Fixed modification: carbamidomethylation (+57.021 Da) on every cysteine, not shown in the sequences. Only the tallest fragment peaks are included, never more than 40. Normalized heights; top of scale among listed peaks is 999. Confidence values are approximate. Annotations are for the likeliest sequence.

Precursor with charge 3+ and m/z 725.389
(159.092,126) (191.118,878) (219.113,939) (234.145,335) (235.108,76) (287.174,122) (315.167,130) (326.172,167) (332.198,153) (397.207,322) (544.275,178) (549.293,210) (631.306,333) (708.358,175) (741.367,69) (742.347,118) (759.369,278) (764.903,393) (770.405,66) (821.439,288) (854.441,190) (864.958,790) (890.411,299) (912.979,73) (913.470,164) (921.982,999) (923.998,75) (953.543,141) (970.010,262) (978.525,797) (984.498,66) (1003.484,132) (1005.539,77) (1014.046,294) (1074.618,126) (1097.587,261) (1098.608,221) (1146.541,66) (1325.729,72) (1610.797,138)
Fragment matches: 234.15 y(2)+ +SK, 397.21 y(3)+ +Y, 544.28 y(4)+ +F, 631.31 y(5)+ +S, 759.37 y(6)+ +Q, 890.41 y(7)+ +M, 1003.48 y(8)+ +L, 708.36 y(11)++ +QRQ, 764.90 y(12)++ +L, 821.44 y(13)++ +L, 864.96 y(14)++ +S, 921.98 y(15)++ +N, 978.53 y(16)++ +L, 1014.05 y(17)++ +A, 219.11 b(2)+ +FA, 332.20 b(3)+ +L, 741.37 y(6)-H2O+, 742.35 y(6)-NH3+, 912.98 y(15)-H2O++, 913.47 y(15)-NH3++, 970.01 y(16)-NH3++, 1005.54 y(17)-NH3++, 191.12 a(2)+, 235.11 internal SF, 315.17 internal LNS
Top candidate: FALNSLLQRQLMQSFYSK
Probability correct: 0.99
Molecular formula: C99H156N26O27S | Monoisotopic mass: 2173.1354 Da | Intensity explained: 81% | Bond coverage: 14 of 17 | Protein match: Homeobox protein cut-like 1 (CUX1, P39880) | Protein positions: 478-495 | Species: Homo sapiens | Order not shown by the fragments: Q8-Q10, S17-K18

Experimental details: organism=Homo sapiens. Conditions of this sample: strain: U2OS; treatment: hydroxyurea; time: 2 h; extract: His10-SUMO-2 conjugate purification (denaturing). Proteins were cut into peptides with trypsin. Note that fragmentation was by HCD.